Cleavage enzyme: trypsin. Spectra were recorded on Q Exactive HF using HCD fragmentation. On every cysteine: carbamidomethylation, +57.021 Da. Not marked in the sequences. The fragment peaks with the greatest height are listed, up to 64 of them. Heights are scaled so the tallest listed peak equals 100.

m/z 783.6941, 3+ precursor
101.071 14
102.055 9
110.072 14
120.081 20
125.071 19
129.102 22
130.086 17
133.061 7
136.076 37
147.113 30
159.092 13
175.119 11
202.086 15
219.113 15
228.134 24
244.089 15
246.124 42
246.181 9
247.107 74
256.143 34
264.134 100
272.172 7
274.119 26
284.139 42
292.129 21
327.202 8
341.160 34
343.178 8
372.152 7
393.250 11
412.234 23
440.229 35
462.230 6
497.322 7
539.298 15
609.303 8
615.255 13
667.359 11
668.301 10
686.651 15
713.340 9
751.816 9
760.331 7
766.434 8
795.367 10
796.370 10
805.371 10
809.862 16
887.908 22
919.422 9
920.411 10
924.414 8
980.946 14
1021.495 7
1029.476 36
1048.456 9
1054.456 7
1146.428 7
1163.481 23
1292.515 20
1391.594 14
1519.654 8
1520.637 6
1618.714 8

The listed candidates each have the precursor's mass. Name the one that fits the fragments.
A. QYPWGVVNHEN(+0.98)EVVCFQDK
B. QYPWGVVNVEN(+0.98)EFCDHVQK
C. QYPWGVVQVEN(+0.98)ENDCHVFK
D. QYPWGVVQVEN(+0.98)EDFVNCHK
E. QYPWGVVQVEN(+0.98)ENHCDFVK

E, peptide QYPWGVVQVEN(+0.98)ENHCDFVK.

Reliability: near certain
Peak assignments:
  101.071 a1
  102.055 E immonium
  110.072 H immonium
  120.081 F immonium
  129.102 y1-H2O
  130.086 y1-NH3
  136.076 Y immonium
  147.113 y1
  159.092 W immonium
  228.134 internal VQ
  246.124 y4-NH3 2+
  246.181 y2
  256.143 internal PW-CO
  264.134 a2
  274.119 b2-H2O
  284.139 internal PW
  292.129 b2
  327.202 internal VVQ
  341.160 internal PWG
  343.178 internal WGV
  372.152 b3-NH3
  393.250 y3
  440.229 internal PWGV
  539.298 internal PWGVV
  615.255 b5-NH3
  667.359 internal PWGVVQ
  668.301 y5
  686.651 y17 3+
  713.340 b6-H2O
  751.816 y12-NH3 2+
  760.331 y12 2+
  805.371 y6
  809.862 y13 2+
  887.908 y15 2+
  919.422 y7
  980.946 y16 2+
  1029.476 y17 2+
  1048.456 y8
  1163.481 y9
  1292.515 y10
  1391.594 y11
  1519.654 y12
  1618.714 y13